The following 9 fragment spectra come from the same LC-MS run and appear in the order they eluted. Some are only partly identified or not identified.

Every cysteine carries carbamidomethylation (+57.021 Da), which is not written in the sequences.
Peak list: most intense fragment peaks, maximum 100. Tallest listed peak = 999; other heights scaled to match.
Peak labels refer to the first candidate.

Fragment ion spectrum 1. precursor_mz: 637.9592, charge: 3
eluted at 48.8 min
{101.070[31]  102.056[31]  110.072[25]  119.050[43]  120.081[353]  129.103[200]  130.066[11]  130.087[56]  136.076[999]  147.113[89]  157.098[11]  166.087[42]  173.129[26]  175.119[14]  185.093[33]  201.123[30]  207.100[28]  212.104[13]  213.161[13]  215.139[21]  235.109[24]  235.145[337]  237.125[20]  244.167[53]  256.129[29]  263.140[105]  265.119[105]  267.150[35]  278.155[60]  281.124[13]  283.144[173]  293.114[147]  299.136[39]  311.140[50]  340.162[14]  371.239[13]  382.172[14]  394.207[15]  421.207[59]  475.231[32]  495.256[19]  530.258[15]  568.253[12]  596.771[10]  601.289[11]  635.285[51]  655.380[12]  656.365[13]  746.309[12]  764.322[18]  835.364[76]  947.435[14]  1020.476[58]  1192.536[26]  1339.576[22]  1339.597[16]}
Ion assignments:
  147.113 y(1)
  278.155 y(2)
  635.285 y(6)
  764.322 y(7)
  835.364 y(8)
  1020.476 y(10)
  568.253 y(11)^2+
  1192.536 y(12)
  596.771 y(12)^2+
  1339.597 y(13)
  263.140 b(2)
  129.103 y(1)-H2O
  130.087 y(1)-NH3
  281.124 y(5)-NH3^2+
  746.309 y(7)-H2O
  530.258 b(9)-H2O^2+
  235.145 a(2)
  283.144 internal YF-CO
  311.140 internal YF
  102.056 imm(E)
  120.081 imm(F)
  136.076 imm(Y)
Putative peptide: YVYFFGN[+0.9840]GKAEGNGEMK [confident]
Precursor error: +2.5 ppm
Share of listed intensity explained: 73%
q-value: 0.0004

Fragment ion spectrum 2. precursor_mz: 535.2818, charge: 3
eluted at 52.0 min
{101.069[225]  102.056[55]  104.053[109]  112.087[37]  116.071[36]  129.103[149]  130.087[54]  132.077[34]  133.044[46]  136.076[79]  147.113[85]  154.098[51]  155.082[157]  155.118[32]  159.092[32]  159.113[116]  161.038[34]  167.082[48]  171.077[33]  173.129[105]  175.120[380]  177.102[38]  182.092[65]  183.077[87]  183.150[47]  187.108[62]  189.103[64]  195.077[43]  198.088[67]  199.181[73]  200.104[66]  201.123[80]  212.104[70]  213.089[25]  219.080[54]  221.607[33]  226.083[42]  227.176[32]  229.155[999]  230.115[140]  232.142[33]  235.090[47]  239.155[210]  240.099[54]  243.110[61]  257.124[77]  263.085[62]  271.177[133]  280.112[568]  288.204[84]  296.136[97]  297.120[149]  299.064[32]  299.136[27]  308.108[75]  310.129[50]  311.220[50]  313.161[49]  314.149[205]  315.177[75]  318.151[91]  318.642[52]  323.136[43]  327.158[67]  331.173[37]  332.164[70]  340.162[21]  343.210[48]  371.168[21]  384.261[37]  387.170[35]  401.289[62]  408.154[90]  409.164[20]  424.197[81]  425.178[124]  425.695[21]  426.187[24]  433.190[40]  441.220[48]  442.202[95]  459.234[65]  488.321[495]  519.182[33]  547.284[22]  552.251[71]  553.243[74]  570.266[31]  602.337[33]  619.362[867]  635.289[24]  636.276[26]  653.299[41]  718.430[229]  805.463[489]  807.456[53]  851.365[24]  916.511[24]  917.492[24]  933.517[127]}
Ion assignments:
  175.120 y(1)
  288.204 y(2)
  401.289 y(3)
  488.321 y(4)
  619.362 y(5)
  718.430 y(6)
  805.463 y(7)
  933.517 y(8)
  200.104 b(2)
  314.149 b(3)
  442.202 b(4)
  570.266 b(5)
  271.177 y(2)-NH3
  384.261 y(3)-NH3
  602.337 y(5)-NH3
  182.092 b(2)-H2O
  183.077 b(2)-NH3
  296.136 b(3)-H2O
  297.120 b(3)-NH3
  424.197 b(4)-H2O
  425.178 b(4)-NH3
  552.251 b(5)-H2O
  553.243 b(5)-NH3
  653.299 b(6)-H2O
  101.069 a(1)
  159.113 internal SV-CO
  173.129 internal SL-CO
  187.108 internal SV
  199.181 internal LL-CO
  201.123 internal SL
  212.104 internal QT-H2O
  219.080 internal MS
  227.176 internal LL
  230.115 internal QT
  243.110 internal NQ
  257.124 internal QQ
  318.151 internal SVM
  332.164 internal MSL
  371.168 internal NQQ
  104.053 imm(M)
  112.087 imm(R-NH3)
Putative peptide: QANQQTQSVMSLLR [confident]
Precursor error: +5.5 ppm
Share of listed intensity explained: 55%
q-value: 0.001

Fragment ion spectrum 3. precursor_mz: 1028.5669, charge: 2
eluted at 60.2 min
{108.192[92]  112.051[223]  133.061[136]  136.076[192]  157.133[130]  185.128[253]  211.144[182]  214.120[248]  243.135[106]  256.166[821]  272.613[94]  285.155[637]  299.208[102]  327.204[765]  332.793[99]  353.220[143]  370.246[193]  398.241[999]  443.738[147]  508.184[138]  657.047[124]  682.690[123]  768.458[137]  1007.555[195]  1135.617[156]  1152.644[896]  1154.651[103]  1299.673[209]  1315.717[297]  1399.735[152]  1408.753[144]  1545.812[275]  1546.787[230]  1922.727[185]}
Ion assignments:
  133.061 y(1)
  1152.644 y(13)
  1315.717 y(14)
  1545.812 y(16)
  256.166 b(3)
  327.204 b(4)
  398.241 b(5)
  285.155 y(3)-H2O
  1007.555 y(11)-NH3
  1135.617 y(13)-NH3
  1399.735 y(15)-NH3
  299.208 a(4)
  370.246 a(5)
  157.133 internal AI-CO
  185.128 internal AI
  211.144 internal PI
  243.135 internal IE
  136.076 imm(Y)
Putative peptide: AAIAAIETYGAGAGAVRPIIGN [probable]
Precursor error: +3.9 ppm
Share of listed intensity explained: 73%
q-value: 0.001

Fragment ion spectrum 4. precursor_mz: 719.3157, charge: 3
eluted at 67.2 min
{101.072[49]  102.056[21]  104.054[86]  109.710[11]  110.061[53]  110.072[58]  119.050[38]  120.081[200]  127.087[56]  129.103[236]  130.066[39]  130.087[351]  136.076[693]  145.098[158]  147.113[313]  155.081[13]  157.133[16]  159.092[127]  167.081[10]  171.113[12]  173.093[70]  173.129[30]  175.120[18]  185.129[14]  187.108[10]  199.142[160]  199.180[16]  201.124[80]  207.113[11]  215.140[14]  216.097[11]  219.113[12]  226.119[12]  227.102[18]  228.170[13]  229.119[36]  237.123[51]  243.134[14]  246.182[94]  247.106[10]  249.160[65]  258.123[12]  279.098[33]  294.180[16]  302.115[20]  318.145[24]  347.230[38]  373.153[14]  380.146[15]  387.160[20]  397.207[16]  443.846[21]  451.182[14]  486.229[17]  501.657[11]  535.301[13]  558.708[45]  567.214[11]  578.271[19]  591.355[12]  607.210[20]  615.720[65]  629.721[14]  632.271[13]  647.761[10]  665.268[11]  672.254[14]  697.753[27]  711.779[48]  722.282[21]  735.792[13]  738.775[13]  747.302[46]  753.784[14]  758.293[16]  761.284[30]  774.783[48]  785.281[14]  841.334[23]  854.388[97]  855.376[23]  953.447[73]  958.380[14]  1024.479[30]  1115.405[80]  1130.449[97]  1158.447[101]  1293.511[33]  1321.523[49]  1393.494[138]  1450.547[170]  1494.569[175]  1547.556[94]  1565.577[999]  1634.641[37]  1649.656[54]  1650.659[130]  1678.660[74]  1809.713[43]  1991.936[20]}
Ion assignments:
  147.113 y(1)
  246.182 y(2)
  347.230 y(3)
  591.355 y(5)
  173.093 b(2)
  451.182 b(4)
  1158.447 b(10)
  1321.523 b(11)
  1450.547 b(12)
  1565.577 b(13)
  1678.660 b(14)
  1809.713 b(15)
  129.103 y(1)-H2O
  130.087 y(1)-NH3
  228.170 y(2)-H2O
  155.081 b(2)-H2O
  318.145 b(3)-H2O
  1547.556 b(13)-H2O
  145.098 a(2)
  1130.449 a(10)
  1293.511 a(11)
  157.133 internal LA-CO
  173.129 internal TV-CO
  185.129 internal LA
  201.124 internal TV
  229.119 internal DL
  279.098 internal YD
  380.146 internal TYD
  101.072 imm(Q)
  102.056 imm(E)
  104.054 imm(M)
  136.076 imm(Y)
Putative peptide: ATYDLAQMPEYEDLMTVK and a calcium ion in place of two protons (+37.947 Da), position not fixed by the fragments [probable]

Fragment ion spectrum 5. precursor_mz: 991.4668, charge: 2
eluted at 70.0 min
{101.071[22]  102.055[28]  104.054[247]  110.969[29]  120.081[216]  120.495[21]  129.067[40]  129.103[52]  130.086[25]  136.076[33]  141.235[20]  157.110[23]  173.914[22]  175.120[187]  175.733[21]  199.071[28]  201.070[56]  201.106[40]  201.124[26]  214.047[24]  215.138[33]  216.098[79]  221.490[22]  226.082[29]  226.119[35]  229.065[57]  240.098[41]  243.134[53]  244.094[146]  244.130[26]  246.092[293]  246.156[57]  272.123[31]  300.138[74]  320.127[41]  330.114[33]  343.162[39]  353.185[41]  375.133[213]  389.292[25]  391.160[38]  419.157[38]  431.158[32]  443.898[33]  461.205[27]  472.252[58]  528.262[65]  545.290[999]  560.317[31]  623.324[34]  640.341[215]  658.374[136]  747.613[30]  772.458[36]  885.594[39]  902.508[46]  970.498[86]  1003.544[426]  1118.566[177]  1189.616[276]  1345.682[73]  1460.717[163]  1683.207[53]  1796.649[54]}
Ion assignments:
  175.120 y(1)
  246.156 y(2)
  545.290 y(5)
  658.374 y(6)
  902.508 y(8)
  1003.544 y(9)
  1118.566 y(10)
  1189.616 y(11)
  1345.682 y(13)
  1460.717 y(14)
  246.092 b(2)
  375.133 b(3)
  157.110 y(1)-H2O
  528.262 y(5)-NH3
  229.065 b(2)-NH3
  216.098 internal NE-CO
  226.082 internal NE-H2O
  244.094 internal NE
  272.123 internal N[+0.9840]GV
  300.138 internal PMA
  320.127 internal FN[+0.9840]G
  343.162 internal N[+0.9840]GVA
  391.160 internal NEF
  461.205 internal DTML
  102.055 imm(E)
  104.054 imm(M)
  120.081 imm(F)
Putative peptide: MNEFN[+0.9840]GVADTMLIPMAAR [probable]
Precursor error: +4.2 ppm
Share of listed intensity explained: 74%

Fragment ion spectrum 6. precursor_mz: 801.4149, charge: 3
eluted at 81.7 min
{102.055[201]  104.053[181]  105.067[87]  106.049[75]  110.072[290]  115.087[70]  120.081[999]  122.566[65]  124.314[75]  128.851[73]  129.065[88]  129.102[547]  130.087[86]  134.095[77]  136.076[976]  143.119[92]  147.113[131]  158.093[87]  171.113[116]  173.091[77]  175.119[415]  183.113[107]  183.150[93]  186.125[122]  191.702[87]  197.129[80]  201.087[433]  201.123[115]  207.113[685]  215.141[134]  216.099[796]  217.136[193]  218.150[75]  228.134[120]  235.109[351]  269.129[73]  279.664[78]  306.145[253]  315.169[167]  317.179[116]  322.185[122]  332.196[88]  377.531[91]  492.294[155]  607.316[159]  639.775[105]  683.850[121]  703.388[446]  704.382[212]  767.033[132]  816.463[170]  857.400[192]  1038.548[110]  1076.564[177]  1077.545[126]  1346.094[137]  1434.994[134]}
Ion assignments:
  175.119 y(1)
  322.185 y(2)
  492.294 y(4)
  703.388 y(6)
  816.463 y(7)
  235.109 b(2)
  306.145 b(3)
  158.093 y(1)-NH3
  207.113 a(2)
  129.065 internal GA
  143.119 internal AV-CO
  171.113 internal AV
  173.091 internal AE-CO
  201.087 internal AE
  216.099 internal NT
  228.134 internal VGA
  102.055 imm(E)
  120.081 imm(F)
  136.076 imm(Y)
Putative peptide: AYAEIYAVDVGANTFLPNGIFR as its M+1 isotope [probable]
Share of listed intensity explained: 57%
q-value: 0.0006

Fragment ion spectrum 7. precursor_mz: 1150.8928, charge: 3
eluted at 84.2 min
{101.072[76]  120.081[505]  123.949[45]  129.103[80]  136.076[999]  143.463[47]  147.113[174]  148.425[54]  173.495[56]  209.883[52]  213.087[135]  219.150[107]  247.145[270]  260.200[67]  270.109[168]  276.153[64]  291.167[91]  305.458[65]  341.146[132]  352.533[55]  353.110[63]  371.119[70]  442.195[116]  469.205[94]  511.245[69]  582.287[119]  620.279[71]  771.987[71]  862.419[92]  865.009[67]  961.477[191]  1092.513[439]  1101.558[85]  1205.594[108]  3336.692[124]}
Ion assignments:
  147.113 y(1)
  260.200 y(2)
  862.419 y(7)
  961.477 y(8)
  1092.513 y(9)
  1205.594 y(10)
  247.145 b(2)
  129.103 y(1)-H2O
  219.150 a(2)
  213.087 internal PD
  270.109 internal PDG
  341.146 internal PDGA
  469.205 internal PDGAQ
  582.287 internal PDGAQL
  101.072 imm(Q)
  120.081 imm(F)
  136.076 imm(Y)
Putative peptide: VFISDESGNALGFYYLPDGAQLMVEEDTQIK as its M+1 isotope [possible]

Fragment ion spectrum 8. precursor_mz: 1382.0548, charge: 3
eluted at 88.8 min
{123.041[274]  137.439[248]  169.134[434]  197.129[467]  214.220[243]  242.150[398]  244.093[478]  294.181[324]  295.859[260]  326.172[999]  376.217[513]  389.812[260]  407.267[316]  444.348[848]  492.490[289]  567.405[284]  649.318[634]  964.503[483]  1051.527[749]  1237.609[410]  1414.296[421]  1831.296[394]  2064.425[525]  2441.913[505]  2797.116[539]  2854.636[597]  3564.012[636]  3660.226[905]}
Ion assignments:
  376.217 y(3)
  649.318 y(6)
  964.503 y(9)
  1051.527 y(10)
  1237.609 y(12)
  326.172 b(3)-H2O
Putative peptide: IETSGNTAELPLTIINEATEPVEIQLQSVSLTTGSETQK as its M+2 isotope [possible]

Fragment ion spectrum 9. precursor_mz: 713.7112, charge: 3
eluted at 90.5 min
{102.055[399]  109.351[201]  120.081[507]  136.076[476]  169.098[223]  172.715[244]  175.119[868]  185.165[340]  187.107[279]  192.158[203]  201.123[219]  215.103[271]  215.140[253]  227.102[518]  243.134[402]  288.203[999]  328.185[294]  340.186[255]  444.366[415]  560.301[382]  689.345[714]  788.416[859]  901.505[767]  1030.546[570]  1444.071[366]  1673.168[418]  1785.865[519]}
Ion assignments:
  175.119 y(1)
  288.203 y(2)
  560.301 y(4)
  689.345 y(5)
  788.416 y(6)
  901.505 y(7)
  1030.546 y(8)
  215.103 b(2)
  328.185 b(3)
  187.107 a(2)
  215.140 internal EL-CO
  227.102 internal PE
  243.134 internal EL
  340.186 internal PEL
  102.055 imm(E)
Putative peptide: VDLVDDPELIELVEE[+14.0157]EIR [possible] / VDLVDDPELIELVEEE[+14.0157]IR [possible]
The fragments leave the site open.

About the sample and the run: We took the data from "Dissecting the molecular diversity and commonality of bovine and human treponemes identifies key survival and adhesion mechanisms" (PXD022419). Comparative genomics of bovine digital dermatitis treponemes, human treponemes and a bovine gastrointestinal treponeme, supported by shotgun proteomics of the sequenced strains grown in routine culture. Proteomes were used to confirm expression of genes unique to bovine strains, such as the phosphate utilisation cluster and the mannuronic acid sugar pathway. Sample conditions: material: cell pellet. Digestion: trypsin. Spectrometer: Q Exactive.